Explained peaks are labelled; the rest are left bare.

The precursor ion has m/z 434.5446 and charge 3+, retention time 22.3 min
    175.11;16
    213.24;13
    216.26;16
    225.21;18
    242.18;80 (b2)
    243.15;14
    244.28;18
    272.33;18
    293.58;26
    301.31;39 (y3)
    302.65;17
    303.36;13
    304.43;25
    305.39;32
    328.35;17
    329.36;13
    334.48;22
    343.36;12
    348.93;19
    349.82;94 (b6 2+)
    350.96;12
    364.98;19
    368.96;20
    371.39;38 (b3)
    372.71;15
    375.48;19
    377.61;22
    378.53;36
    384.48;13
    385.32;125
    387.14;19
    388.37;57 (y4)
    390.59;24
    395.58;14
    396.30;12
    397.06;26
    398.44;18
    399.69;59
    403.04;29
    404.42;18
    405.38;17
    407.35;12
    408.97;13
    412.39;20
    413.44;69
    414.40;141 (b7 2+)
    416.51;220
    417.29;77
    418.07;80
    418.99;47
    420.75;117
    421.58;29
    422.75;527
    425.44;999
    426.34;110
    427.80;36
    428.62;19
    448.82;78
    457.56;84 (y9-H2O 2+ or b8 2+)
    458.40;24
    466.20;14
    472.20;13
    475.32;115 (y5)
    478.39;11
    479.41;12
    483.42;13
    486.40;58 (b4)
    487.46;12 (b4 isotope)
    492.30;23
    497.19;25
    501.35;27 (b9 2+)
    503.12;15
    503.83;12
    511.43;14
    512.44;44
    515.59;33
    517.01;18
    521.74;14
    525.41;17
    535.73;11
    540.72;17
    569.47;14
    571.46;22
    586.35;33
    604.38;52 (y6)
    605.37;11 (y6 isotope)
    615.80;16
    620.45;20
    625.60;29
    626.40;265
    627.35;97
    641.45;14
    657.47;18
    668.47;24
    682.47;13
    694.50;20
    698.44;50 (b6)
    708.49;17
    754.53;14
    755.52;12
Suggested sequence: KLEDPDESSPGK, 95%
Molecular formula: C54H88N14O23 | Bonds covered: 7 of 11 | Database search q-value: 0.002 | Protein's organism: Mus musculus | Measured neutral mass: 1300.612 Da | Residues whose order the peaks leave open: K1-L2, P5-D6, P10-K12

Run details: Species sampled: Mus musculus. Recorded for this sample: run type: fraction series; material: brain; extract: whole proteome, in-gel tryptic digest; fraction: 7. The sample was digested using trypsin. Data were collected with CID fragmentation on LTQ Orbitrap. Fragment tolerance: 0.5 m/z.